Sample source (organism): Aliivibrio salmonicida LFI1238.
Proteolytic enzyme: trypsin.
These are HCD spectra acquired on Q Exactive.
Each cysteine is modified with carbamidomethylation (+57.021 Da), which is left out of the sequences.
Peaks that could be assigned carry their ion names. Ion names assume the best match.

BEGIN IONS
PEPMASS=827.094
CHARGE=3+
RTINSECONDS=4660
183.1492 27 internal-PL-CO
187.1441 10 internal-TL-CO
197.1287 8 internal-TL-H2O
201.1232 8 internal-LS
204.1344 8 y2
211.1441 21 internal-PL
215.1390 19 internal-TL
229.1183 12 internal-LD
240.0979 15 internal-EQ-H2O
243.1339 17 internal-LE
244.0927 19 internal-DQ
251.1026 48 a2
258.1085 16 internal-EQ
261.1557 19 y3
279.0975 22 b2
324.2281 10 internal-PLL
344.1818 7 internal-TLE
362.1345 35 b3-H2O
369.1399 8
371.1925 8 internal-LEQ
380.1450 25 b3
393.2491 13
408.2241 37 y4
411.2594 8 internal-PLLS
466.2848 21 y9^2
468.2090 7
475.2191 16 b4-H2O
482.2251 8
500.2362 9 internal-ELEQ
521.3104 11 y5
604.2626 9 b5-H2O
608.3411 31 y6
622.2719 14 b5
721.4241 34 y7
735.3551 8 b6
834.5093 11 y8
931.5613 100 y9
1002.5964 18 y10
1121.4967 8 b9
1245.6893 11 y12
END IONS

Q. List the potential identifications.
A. DYTLELEQELDQAPLLSIFGGK
How sure: 99%
Other candidates: none

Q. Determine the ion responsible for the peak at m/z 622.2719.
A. It is b5 at m/z 622.2719: the first 5 residues (DYTLE), charge 1+.

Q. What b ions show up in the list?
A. b2, b3, b5, b6 and b9.

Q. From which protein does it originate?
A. Glycerol-3-phosphate dehydrogenase (glpD, B6ER11), residues 343 to 364.